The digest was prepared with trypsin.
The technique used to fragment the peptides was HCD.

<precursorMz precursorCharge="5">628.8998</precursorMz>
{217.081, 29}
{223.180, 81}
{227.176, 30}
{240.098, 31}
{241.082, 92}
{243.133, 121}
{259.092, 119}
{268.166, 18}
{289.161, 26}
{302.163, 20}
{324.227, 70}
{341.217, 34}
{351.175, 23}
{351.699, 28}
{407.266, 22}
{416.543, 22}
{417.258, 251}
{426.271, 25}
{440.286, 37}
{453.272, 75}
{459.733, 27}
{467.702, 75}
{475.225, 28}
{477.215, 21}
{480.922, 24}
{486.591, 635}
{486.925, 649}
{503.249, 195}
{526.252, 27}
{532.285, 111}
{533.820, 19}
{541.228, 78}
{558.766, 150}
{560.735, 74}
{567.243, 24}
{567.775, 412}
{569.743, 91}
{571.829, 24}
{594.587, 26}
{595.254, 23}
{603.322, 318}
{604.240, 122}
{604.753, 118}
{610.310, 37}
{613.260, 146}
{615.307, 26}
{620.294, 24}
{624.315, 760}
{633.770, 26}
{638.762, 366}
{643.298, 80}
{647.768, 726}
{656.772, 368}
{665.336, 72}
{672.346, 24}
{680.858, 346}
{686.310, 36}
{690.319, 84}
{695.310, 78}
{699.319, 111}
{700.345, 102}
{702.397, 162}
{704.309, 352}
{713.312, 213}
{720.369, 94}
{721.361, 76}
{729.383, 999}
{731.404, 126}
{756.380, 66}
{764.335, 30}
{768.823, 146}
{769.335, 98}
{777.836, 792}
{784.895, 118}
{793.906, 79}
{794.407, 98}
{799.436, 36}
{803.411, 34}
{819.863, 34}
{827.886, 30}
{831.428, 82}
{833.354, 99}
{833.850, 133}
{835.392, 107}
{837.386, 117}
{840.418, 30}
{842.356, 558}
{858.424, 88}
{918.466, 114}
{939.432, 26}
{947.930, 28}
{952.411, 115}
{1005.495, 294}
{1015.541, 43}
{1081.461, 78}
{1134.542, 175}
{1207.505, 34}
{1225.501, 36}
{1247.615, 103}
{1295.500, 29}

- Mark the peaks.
  m/z 729.383: y13++
m/z 777.836: b14++
m/z 624.315: y11++
m/z 647.768: b12-H2O++
m/z 486.925: y13+++ M+1
m/z 486.591: y13+++
m/z 842.356: b15++
m/z 567.775: y10++
m/z 656.772: b12++
m/z 704.309: b13-H2O++
m/z 680.858: y12++
m/z 603.322: y5+
m/z 1005.495: y9+
m/z 417.258: y3+
m/z 713.312: b13++
m/z 503.249: y9++
m/z 1134.542: y10+
m/z 702.397: y6+
m/z 558.766: y10-H2O++
m/z 613.260: b11++
m/z 768.823: b14-H2O++
m/z 833.850: b15-NH3++
m/z 243.133: internal EI
m/z 259.092: internal EE
m/z 604.753: b11-NH3++
m/z 784.895: y14-H2O++
m/z 837.386: b7+
m/z 952.411: b8+
m/z 918.466: y8+
m/z 532.285: y4+
m/z 1247.615: y11+
m/z 833.354: b15-H2O++
m/z 794.407: y14++ M+1
m/z 769.335: b14-NH3++
m/z 720.369: y13-H2O++
m/z 241.082: internal EE-H2O
m/z 569.743: b10++
m/z 858.424: y15++
m/z 831.428: y7+
m/z 643.298: b5+
m/z 793.906: y14++
m/z 541.228: b9++
m/z 1081.461: b9+
m/z 467.702: b8-H2O++
m/z 453.272: internal EPLI
m/z 560.735: b10-H2O++
m/z 324.227: internal PLI
m/z 610.310: y16+++
m/z 1225.501: b11+
m/z 1207.505: b11-H2O+
m/z 227.176: internal LI
m/z 217.081: a2+
m/z 1295.500: b12-NH3+
m/z 351.699: y6++
m/z 459.733: y8++
m/z 615.307: y11-H2O++
m/z 672.346: y12-NH3++
m/z 416.543: y11+++
m/z 302.163: y5++

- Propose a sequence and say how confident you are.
  EDEIRGHDEGSSLEEPLIESSEVADNRK
Reliability: high, 98%